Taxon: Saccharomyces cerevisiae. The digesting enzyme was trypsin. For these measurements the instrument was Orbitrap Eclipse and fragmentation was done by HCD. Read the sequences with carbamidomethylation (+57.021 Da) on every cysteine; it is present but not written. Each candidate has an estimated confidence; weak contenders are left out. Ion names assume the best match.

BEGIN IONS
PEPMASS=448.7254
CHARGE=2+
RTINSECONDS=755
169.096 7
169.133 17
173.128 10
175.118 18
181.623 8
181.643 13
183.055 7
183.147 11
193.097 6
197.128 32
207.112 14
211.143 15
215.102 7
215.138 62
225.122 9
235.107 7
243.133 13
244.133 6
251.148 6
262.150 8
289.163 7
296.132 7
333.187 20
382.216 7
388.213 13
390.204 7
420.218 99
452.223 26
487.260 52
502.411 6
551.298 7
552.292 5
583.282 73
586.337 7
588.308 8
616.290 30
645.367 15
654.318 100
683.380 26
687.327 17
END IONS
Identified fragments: 175.118 -> y1+; 207.112 -> internal AY-CO; 215.138 -> a2+; 225.122 -> b2-H2O+; 235.107 -> internal AY; 243.133 -> b2+; 262.150 -> y2+; 333.187 -> y3+; 420.218 -> y4+; 583.282 -> y5+; 654.318 -> y6+
Top hit: ELAYSASR (prob. 0.99)
PTMs: none; Calculated mass: 895.4399 Da; Error: -4.1 ppm; Intensity explained: 52%; Species: Saccharomyces cerevisiae; Neutral mass: 895.436 Da